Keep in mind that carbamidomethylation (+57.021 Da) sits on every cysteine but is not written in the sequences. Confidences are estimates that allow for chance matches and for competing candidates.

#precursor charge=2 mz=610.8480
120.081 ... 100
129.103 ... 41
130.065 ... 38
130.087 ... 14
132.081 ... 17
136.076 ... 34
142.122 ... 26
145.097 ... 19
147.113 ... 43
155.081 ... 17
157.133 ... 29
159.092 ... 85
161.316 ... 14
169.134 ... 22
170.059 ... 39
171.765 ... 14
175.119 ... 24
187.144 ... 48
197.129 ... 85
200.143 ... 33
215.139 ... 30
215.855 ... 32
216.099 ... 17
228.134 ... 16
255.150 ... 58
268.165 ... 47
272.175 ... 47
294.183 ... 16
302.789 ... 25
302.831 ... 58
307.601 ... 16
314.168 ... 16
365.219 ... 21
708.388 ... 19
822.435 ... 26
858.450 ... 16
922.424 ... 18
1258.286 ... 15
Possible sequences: {"LTALNTIEAFK": "very high"}
Calculated mass: 1219.6812 Da
Precursor mass error: +0.2 ppm
Share of listed intensity explained: 40%
Source protein: Electron transport protein (hydN, B4EWH2)
Residues whose order the peaks leave open: L1-T2, A3-L4, T6-E8
Labelled peaks: 120.08 -> Imm-F, 129.10 -> y(1)-H2O, 130.09 -> y(1)-NH3, 147.11 -> y(1), 187.14 -> a(2), 197.13 -> b(2)-H2O, 215.14 -> b(2), 268.17 -> b(3)-H2O, 294.18 -> y(2), 365.22 -> y(3), 708.39 -> y(6), 822.44 -> y(7)

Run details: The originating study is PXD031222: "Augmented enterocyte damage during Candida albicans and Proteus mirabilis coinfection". The study covers Candida albicans and Proteus mirabilis HI4320. Sample conditions: strain: HI4320; medium: KBM cell culture medium; treatment: none (unconditioned medium); time: 5 h. enzyme=trypsin. Source instrument: Q Exactive HF.